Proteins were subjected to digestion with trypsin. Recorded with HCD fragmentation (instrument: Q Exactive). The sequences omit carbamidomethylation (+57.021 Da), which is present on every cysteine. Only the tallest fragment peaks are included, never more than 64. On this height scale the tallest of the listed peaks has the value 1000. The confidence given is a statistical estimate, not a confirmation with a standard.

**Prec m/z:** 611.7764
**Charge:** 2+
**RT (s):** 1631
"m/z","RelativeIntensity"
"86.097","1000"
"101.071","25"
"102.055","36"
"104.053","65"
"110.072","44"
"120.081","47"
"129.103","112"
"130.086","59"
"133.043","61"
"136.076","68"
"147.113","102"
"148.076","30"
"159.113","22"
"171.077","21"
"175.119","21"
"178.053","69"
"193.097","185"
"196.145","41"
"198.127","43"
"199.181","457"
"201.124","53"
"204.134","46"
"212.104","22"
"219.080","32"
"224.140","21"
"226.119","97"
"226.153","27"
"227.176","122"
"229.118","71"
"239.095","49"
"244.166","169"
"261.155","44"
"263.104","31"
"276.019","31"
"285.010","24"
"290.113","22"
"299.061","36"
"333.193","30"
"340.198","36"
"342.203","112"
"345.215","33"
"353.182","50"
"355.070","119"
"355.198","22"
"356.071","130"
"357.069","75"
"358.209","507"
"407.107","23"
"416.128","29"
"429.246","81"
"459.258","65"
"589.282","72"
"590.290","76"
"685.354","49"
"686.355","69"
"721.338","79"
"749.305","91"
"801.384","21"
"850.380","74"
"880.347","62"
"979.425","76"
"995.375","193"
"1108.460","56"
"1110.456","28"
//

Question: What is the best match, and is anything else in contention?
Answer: GSVEEMMSQPK (confidence 99%)

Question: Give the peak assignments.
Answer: y_1 147.113; y_2 244.166; y_4 459.258; y_6 721.338; y_7 850.380; y_8 979.425; y_1-H2O 129.103; y_1-NH3 130.086; y_2-H2O 226.153; y_3-NH3 355.198; b_3-H2O 226.119; imm(Q) 101.071; imm(E) 102.055; imm(M) 104.053
Apparently also in the isolation window: ILDMCCAPGGK, charge 2, m/z 611.27; its peaks: y_2 204.134; b_2 227.176; y_3 261.155; b_3 342.203; y_4 358.209; y_5 429.246; y_7 749.305; y_8 880.347; y_9 995.375; y_10 1108.460